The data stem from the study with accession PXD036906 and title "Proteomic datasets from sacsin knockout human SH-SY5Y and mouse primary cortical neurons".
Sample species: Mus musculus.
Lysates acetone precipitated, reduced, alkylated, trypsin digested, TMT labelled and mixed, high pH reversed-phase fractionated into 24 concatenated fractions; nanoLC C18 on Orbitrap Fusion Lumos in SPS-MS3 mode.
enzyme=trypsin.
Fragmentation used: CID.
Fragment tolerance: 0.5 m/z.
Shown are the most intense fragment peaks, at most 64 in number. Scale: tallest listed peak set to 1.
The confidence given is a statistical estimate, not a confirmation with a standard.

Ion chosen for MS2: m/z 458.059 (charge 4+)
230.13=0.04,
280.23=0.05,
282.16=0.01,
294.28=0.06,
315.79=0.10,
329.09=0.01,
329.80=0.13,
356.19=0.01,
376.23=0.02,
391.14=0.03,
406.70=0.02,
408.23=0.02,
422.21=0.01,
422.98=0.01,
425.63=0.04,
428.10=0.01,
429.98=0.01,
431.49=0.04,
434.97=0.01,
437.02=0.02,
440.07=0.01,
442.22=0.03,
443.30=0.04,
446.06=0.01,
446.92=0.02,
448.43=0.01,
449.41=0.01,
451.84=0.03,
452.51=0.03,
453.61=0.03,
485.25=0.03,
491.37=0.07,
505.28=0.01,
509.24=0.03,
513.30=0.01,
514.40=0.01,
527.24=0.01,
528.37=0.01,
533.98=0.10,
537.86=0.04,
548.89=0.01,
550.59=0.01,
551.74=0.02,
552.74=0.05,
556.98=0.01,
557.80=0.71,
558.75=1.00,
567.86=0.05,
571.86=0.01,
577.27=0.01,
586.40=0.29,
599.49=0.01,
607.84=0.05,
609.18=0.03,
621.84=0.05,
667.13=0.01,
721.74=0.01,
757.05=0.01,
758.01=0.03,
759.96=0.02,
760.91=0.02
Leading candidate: [+229.1629]-K[+229.1629]APGVANK[+229.1629]K[+229.1629]
Probability: 99%
Molecular formula: C72[13C]16H153N17[15N]4O19 | Explained intensity: 15% | Backbone bonds with an ion: 4 of 8 | Protein match: Coxsackievirus and adenovirus receptor homolog (Cxadr, P97792) | Residues: 124-132 | Taxon: Mus musculus
Peak identities: 329.80 = b2(2+), 376.23 = y1, 537.86 = y6(2+), 586.40 = y7(2+), 621.84 = y8(2+)